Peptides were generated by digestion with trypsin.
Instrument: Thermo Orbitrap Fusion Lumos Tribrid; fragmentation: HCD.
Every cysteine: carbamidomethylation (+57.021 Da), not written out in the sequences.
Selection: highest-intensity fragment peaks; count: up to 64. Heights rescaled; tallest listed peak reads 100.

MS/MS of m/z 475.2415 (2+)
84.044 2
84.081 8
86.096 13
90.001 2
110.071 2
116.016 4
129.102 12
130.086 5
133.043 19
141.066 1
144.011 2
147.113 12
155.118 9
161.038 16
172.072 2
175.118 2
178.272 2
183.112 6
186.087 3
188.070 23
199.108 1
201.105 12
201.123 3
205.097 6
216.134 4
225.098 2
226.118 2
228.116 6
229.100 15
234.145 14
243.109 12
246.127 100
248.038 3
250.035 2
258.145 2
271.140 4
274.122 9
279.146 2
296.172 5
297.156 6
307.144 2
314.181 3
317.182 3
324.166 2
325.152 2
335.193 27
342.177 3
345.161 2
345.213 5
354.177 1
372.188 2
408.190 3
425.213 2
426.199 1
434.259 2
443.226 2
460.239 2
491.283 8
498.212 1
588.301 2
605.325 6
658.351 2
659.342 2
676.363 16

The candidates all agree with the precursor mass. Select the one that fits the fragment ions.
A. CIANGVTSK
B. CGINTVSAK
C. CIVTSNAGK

A = CIANGVTSK. Matched b and y ions by option: 9 for A, 1 for B and 3 for C.

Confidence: very high
Fragment annotation:
84.08: imm K-NH3
86.10: imm L/I
129.10: y1-H2O
130.09: y1-NH3
133.04: a1
147.11: y1
172.07: internal NG
183.11: internal VT-H2O
186.09: internal AN
201.12: internal VT
216.13: y2-H2O
234.15: y2
243.11: internal ANG
246.13: a2
258.15: internal GVT
271.14: internal NGV
274.12: b2
317.18: y3-H2O
335.19: y3
342.18: internal ANGV
345.16: b3
372.19: internal NGVT
434.26: y4
491.28: y5
498.21: b5-H2O
588.30: y6-NH3
605.33: y6
658.35: y7-H2O
659.34: y7-NH3
676.36: y7